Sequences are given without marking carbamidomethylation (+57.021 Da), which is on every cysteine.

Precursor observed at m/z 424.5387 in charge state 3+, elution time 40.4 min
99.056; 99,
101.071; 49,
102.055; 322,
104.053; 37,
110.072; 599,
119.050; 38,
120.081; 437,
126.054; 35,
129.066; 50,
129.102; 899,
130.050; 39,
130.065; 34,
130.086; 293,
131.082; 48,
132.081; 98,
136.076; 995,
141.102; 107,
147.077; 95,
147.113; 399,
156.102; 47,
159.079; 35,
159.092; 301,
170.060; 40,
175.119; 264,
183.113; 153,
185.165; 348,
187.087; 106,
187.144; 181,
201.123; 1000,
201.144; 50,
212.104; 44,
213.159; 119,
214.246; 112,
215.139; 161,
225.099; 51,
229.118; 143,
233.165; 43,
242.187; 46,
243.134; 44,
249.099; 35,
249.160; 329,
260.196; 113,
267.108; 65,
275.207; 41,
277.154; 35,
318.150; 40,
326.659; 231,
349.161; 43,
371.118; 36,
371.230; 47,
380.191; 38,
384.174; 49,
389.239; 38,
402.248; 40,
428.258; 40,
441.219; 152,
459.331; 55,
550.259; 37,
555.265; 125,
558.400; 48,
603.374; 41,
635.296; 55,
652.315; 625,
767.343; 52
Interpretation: DLYLDPNHER, firm
Mods: none | Chemical formula: C55H82N16O19 | Theoretical neutral mass: 1270.5942 Da | Precursor error: +0.0 ppm | Matched intensity: 50% | Bonds covered: 6 of 9 | Source protein: t-SNARE coiled-coil homology domain-containing protein (DPMN_089937, A0A9D4KWU9) | Taxon: Dreissena polymorpha
Peaks accounted for: 102.06 imm E; 110.07 imm H; 136.08 imm Y; 175.12 y_1; 201.12 a_2; 212.10 int(PN); 229.12 b_2; 249.10 int(HE-H2O); 249.16 int(LY-CO); 267.11 int(HE); 277.15 int(LY); 318.15 y_5-NH3 2+; 326.66 y_5 2+; 349.16 int(PNH); 384.17 y_6 2+; 441.22 y_3; 555.27 y_4; 635.30 y_5-NH3; 652.32 y_5; 767.34 y_6

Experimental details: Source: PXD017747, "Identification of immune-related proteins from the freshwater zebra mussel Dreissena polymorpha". Sample organism: Dreissena polymorpha. The peptides come from proteins digested with trypsin. Analysis was carried out on Q Exactive HF.